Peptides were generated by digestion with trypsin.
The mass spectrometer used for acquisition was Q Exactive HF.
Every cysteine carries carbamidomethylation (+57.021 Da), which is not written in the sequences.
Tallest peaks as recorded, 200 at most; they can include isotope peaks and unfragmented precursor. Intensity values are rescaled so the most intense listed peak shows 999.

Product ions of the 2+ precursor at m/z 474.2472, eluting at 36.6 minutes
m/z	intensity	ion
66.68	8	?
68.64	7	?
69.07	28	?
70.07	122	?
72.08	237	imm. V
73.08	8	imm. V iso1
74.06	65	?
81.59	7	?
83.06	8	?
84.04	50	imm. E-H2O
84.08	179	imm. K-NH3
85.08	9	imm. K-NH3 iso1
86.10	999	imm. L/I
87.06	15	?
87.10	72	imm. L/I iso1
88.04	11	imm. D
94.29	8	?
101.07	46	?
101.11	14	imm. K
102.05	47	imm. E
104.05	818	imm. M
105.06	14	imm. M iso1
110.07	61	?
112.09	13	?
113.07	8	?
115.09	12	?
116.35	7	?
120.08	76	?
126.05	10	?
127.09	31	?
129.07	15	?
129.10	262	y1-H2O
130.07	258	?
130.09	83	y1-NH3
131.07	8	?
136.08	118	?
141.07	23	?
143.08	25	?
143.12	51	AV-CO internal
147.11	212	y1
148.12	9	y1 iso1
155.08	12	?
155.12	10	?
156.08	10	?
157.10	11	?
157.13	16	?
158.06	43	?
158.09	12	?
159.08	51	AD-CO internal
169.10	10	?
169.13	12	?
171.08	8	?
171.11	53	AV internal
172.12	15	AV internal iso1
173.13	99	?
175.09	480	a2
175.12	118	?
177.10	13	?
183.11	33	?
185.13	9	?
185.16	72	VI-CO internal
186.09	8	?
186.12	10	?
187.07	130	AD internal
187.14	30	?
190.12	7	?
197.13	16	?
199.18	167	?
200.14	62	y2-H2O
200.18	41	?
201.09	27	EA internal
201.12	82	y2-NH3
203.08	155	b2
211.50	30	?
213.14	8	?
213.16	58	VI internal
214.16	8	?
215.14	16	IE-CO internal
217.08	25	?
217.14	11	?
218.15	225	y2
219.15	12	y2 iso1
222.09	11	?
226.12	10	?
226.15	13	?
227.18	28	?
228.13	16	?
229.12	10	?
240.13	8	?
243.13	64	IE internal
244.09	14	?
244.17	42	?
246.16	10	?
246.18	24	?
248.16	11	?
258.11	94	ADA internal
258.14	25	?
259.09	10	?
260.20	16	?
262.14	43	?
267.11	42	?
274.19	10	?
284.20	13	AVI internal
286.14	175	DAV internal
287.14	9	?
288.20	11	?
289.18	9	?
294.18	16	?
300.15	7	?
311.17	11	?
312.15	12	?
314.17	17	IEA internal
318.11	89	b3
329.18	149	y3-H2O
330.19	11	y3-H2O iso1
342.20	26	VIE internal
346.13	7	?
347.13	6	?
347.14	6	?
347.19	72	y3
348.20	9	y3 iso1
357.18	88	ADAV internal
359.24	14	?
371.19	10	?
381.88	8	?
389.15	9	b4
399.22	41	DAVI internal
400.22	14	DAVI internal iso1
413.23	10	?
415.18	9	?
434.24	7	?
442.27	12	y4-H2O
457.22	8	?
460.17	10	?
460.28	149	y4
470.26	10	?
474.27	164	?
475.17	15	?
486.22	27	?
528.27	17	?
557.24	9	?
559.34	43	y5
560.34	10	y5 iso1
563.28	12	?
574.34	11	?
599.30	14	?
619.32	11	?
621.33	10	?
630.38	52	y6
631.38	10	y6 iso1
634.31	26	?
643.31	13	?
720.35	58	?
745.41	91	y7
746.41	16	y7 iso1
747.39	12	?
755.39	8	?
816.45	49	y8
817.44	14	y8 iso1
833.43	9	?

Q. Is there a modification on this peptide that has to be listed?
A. No modifications to list.

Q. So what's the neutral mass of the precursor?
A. The expression (m/z − 1.00728) × 2 evaluates to 946.480 Da.

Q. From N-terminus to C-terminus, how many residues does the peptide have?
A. It has 9 residues.

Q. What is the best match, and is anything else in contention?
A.
1. MADAVIEAK (confidence 99%)